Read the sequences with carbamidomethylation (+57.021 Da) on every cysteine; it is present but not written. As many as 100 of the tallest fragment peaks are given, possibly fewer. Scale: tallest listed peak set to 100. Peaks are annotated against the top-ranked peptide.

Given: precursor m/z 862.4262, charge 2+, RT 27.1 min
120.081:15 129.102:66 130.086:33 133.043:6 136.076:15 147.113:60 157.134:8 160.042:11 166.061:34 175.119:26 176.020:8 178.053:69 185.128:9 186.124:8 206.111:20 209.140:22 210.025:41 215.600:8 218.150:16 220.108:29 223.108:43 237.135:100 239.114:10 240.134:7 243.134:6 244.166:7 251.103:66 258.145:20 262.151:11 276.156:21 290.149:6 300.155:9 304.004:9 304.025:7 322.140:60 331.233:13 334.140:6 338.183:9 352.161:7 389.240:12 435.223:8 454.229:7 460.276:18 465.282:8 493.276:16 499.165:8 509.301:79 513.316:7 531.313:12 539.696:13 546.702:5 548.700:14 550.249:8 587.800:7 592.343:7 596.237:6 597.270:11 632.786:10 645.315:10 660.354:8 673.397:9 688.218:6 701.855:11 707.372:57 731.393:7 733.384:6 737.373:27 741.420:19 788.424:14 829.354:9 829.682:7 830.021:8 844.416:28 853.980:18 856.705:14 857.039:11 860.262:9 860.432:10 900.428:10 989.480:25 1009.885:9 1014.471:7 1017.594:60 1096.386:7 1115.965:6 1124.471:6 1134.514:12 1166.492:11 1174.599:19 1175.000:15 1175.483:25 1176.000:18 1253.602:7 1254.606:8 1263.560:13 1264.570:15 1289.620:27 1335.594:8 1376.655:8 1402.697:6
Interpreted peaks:
* 147.11 = y1+
* 276.16 = y2+
* 389.24 = y3+
* 460.28 = y4+
* 531.31 = y5+
* 660.35 = y6+
* 731.39 = y7+
* 860.43 = y8+
* 989.48 = y9+
* 1174.60 = y11+
* 587.80 = y11++
* 1289.62 = y12+
* 645.32 = y12++
* 1402.70 = y13+
* 701.86 = y13++
* 737.37 = y14++
* 251.10 = b2+
* 322.14 = b3+
* 435.22 = b4+
* 550.25 = b5+
* 597.27 = b11++
* 1264.57 = b12+
* 632.79 = b12++
* 1335.59 = b13+
* 129.10 = y1-H2O+
* 130.09 = y1-NH3+
* 258.15 = y2-H2O+
* 223.11 = a2+
* 300.16 = internal ALD
* 136.08 = imm. Y
Proposed sequence: SYALDGKEEAEAALEK - 99%
Modified residues: none
Elemental formula: C74H118N18O29
Calculated monoisotopic mass: 1722.8312 Da
Mass error: +3.8 ppm
Explained intensity: 36%
Bonds covered: 13 of 15
Protein: Regulator of microtubule dynamics protein 3 (RMDN3, Q96TC7)
Species: Homo sapiens

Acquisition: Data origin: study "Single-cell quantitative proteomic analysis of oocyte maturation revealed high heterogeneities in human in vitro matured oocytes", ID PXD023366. Biological source: Homo sapiens. Single-cell label-free proteomics compared human oocytes at the germinal vesicle (immature) stage with metaphase II oocytes matured in vitro or in vivo, to describe protein changes during maturation and heterogeneity of in vitro matured oocytes. Several oocytes were often taken from the same donor. Recorded for this sample: material: oocyte (single cell); time: metaphase II; treatment: in vivo maturation. Digest: trypsin. Note that the data were acquired on Q Exactive HF with HCD fragmentation.